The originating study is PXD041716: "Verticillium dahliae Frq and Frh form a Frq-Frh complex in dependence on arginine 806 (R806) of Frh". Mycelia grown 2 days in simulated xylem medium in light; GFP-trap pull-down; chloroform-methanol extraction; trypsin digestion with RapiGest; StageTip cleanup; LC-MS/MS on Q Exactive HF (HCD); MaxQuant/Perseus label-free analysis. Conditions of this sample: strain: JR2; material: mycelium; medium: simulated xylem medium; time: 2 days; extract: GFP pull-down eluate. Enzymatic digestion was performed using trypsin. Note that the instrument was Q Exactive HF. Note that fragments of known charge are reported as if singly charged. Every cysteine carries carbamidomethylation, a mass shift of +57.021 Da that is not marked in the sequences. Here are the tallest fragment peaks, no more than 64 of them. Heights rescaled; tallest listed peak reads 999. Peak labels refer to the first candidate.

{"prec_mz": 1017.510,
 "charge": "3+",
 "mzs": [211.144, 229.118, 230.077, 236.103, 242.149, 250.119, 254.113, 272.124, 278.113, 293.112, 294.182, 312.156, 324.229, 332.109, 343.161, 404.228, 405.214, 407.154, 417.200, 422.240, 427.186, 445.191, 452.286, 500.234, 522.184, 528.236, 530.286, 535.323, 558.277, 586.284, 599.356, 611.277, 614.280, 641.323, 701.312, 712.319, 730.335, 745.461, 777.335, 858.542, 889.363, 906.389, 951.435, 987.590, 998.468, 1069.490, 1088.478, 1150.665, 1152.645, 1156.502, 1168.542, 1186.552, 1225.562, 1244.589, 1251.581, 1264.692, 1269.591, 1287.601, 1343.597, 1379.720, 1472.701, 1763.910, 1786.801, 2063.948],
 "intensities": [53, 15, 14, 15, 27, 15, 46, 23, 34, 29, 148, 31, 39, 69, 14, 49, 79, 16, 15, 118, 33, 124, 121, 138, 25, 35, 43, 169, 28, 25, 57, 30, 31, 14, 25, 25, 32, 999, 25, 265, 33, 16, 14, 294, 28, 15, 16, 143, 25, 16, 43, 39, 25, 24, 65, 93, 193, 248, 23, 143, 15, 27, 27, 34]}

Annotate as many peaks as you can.
211.144 internal-IP, 229.118 internal-DI, 230.077 internal-DN, 242.149 internal-LQ, 250.119 internal-NY-CO, 254.113 internal-PSS-H2O, 272.124 internal-PSS, 278.113 internal-NY, 293.112 internal-YE, 294.182 y2, 312.156 b3-H2O, 324.229 internal-IPI, 332.109 internal-SED, 343.161 internal-LDN, 404.228 y3-H2O, 405.214 y3-NH3, 407.154 internal-NYE, 417.200 a4, 422.240 y3, 427.186 b4-H2O, 445.191 b4, 452.286 internal-PILQ, 500.234 internal-PSSLD, 522.184 internal-DNYE, 535.323 y4, 558.277 b5, 599.356 internal-PILQF, 614.280 internal-PSSLDN, 641.323 b6-H2O, 745.461 y6, 858.542 y7, 987.590 y8, 998.468 b9, 1088.478 b20-NH3++, 1150.665 y9, 1168.542 b11-H2O, 1186.552 b11, 1264.692 y10, 1269.591 b12-H2O, 1287.601 b12, 1379.720 y11, 1763.910 y15, 1786.801 b17, 2063.948 b19

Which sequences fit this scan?
LSEDITTTHSTTPSSLDNYEIPILQFK, probability 99%

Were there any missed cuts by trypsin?
Zero missed sites.

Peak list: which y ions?
y2, y3, y4, y6, y7, y8, y9, y10, y11 and y15.

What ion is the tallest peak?
The signal at m/z 745.461 corresponds to y6, namely the last 6 residues (PILQFK), charge 1+.